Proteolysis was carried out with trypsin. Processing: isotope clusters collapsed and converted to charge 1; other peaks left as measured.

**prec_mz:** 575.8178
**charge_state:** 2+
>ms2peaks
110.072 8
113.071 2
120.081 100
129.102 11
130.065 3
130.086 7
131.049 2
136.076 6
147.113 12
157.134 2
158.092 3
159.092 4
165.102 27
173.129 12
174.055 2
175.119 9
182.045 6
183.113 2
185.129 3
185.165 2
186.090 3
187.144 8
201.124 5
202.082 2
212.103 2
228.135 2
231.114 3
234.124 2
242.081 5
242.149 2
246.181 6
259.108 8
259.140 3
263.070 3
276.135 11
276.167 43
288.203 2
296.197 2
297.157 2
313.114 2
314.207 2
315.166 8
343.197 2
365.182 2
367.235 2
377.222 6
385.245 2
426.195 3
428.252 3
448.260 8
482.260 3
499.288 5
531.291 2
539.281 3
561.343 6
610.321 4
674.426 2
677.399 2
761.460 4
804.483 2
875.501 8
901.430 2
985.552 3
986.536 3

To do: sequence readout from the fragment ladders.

The precursor sits at m/z 575.8178 with charge 2+, so the neutral mass is 1149.621 Da.

Beginning at water plus a proton (19.018), read the y ions from the C-terminus:
y1 147.113: +128.095 = K
y2 246.181: +99.068 = V
y3 377.222: +131.041 = M
y4 448.260: +71.038 = A
y5 561.343: +113.083 = L/I
y6 674.426: +113.083 = L/I
y7 761.460: +87.034 = S
y8 875.501: +114.041 = N
What is left from the last y ion to MH+: 275.13 = possibly F + Q, or K + M(+15.99)

The steps fix [275.13]NSLLAMVK, where a mass stands for residues that they leave open. Any L could be I.

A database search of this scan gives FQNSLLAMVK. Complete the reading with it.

275.13: FQ, 275.127 by calculation
Its calculated mass is 1149.622 Da, and the precursor gives 1149.621.

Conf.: 0.99
Assigned peaks: y1 at 147.113; y2 at 246.181; y3 at 377.222; y4 at 448.260; y5 at 561.343; y6 at 674.426; y7 at 761.460; y8 at 875.501; b2 at 276.135; y1-H2O at 129.102; y1-NH3 at 130.086; y9-H2O at 985.552; y9-NH3 at 986.536; b2-NH3 at 259.108; int LA-CO at 157.134; int SL-CO at 173.129; int SL-H2O at 183.113; int LA at 185.129; int SL at 201.124; int NS at 202.082; int MV at 231.114; int SLL-H2O at 296.197; int NSL-H2O at 297.157; int SLL at 314.207; int NSL at 315.166; int SLLA at 385.245; int NSLL at 428.252; imm F at 120.081